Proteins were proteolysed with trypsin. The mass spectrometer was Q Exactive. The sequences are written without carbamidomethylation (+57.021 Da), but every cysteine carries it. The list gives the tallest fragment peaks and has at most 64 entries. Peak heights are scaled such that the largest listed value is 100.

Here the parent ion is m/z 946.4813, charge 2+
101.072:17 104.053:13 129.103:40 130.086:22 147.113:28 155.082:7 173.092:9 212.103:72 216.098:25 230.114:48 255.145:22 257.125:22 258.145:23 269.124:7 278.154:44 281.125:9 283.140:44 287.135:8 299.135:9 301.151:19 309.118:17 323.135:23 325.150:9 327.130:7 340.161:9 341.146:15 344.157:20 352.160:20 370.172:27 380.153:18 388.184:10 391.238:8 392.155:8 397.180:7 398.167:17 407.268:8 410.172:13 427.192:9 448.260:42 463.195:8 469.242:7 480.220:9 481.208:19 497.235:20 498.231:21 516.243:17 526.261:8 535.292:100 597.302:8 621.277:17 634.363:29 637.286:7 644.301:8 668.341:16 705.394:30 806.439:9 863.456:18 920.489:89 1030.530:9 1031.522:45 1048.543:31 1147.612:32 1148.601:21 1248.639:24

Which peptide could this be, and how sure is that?
GATASQQTVQGGTAVSGLMK (99%)

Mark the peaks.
[(101.072, "a(2)"), (104.053, "immonium M"), (129.103, "y(1)-H2O"), (130.086, "y(1)-NH3"), (147.113, "y(1)"), (155.082, "internal AT-H2O"), (173.092, "internal AT"), (212.103, "b(3)-H2O"), (216.098, "internal SQ"), (230.114, "b(3)"), (257.125, "internal QQ"), (258.145, "internal AVS"), (269.124, "internal ASQ-H2O"), (278.154, "y(2)"), (283.140, "b(4)-H2O"), (287.135, "internal ASQ"), (301.151, "b(4)"), (344.157, "internal SQQ"), (370.172, "b(5)-H2O"), (388.184, "b(5)"), (391.238, "y(3)"), (448.260, "y(4)"), (498.231, "b(6)-H2O"), (516.243, "b(6)"), (535.292, "y(5)"), (634.363, "y(6)"), (644.301, "b(7)"), (705.394, "y(7)"), (806.439, "y(8)"), (920.489, "y(10)"), (1030.530, "y(11)-H2O"), (1031.522, "y(11)-NH3"), (1048.543, "y(11)"), (1147.612, "y(12)")]